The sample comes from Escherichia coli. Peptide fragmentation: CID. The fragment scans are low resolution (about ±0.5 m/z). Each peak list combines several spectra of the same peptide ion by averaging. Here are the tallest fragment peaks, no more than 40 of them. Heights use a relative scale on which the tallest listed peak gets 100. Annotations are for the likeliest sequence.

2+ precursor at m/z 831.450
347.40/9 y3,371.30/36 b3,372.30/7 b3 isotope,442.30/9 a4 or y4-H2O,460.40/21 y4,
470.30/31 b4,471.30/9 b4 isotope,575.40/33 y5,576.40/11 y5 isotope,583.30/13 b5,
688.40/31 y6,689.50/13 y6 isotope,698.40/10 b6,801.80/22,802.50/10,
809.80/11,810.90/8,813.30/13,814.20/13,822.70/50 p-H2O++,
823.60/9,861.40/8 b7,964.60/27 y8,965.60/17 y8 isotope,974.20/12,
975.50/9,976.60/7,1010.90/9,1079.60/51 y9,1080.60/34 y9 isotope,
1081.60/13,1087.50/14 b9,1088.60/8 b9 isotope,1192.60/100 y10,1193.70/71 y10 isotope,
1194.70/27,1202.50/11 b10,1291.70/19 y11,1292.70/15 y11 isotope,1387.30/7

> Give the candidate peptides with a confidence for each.
C[Carbamidomethyl]PLVIDYLIDLATR (prob. 99%)

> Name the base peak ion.
The signal at m/z 1192.60 is annotated y10: the last 10 residues (IDYLIDLATR), charge 1+.